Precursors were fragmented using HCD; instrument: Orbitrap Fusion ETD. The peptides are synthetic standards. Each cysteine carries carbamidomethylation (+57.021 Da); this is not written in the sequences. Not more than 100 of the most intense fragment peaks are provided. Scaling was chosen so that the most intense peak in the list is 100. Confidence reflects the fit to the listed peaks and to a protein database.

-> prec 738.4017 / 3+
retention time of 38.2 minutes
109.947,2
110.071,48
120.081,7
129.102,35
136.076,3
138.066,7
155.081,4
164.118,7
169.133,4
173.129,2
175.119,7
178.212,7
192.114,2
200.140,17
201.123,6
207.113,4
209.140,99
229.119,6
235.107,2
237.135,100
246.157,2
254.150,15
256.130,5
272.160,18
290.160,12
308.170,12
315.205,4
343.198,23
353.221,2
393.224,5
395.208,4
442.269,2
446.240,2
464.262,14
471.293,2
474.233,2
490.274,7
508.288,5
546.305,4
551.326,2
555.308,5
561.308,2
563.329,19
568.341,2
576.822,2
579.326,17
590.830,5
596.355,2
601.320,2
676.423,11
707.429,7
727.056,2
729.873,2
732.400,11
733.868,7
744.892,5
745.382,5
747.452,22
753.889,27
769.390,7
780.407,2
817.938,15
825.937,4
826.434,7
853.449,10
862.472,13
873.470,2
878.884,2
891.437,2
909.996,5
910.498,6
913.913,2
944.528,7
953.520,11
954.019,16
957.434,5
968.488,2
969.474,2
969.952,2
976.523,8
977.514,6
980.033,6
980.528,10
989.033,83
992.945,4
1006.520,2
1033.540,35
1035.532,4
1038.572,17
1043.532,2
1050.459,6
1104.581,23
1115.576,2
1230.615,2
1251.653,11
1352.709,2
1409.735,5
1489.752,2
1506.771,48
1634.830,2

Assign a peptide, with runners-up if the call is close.
* HVASLAKPGTFAGNDAIVAFAR, 99%

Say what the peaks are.
y1: 175.119
y2: 246.157
y3: 393.224
y4: 464.262
y5: 563.329
y6: 676.423
y7: 747.452
y8: 862.472
y9: 976.523
y10: 1033.540
y11: 1104.581
y12: 1251.653
y13: 1352.709
y14: 1409.735
y15: 1506.771
y15^2: 753.889
y16^2: 817.938
y17^2: 853.449
y18^2: 909.996
y19^2: 953.520
y20^2: 989.033
y21^2: 1038.572
b2: 237.135
b3: 308.170
b4: 395.208
b5: 508.288
b6: 579.326
b6^2: 290.160
b7: 707.429
b11^2: 555.308
b12^2: 590.830
b15^2: 733.868
b16^2: 769.390
b17^2: 825.937
y5-NH3: 546.305
y15-NH3: 1489.752
y15-H2O^2: 744.892
y15-NH3^2: 745.382
y20-H2O^2: 980.033
y20-NH3^2: 980.528
b5-H2O: 490.274
b6-H2O: 561.308
b10-H2O: 944.528
a2: 209.140
a6: 551.326
parent-H2O^3: 732.400
int. PG: 155.081
int. SL-CO: 173.129
int. AK: 200.140
int. SL: 201.123
int. ASL-H2O: 254.150
int. PGT: 256.130
int. ASL: 272.160
int. ASLA: 343.198
int. PGTFA: 474.233
H immonium: 110.071
F immonium: 120.081
b17^2+i: 826.434
y18^2+i: 910.498
y19^2+i: 954.019
y9+i: 977.514

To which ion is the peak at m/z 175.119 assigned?
You are looking at y1 at m/z 175.119, which corresponds to the last residue (R), charge 1+.

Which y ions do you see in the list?
y1, y2, y3, y4, y5, y6, y7, y8, y9, y10, y11, y12, y13, y14, y15, y16, y17, y18, y19, y20 and y21.

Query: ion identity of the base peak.
The peak at m/z 237.135 is assigned to b2, which represents the first 2 residues (HV), charge 1+.

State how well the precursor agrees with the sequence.
+3.6 ppm, based on a calculated m/z of 738.3990.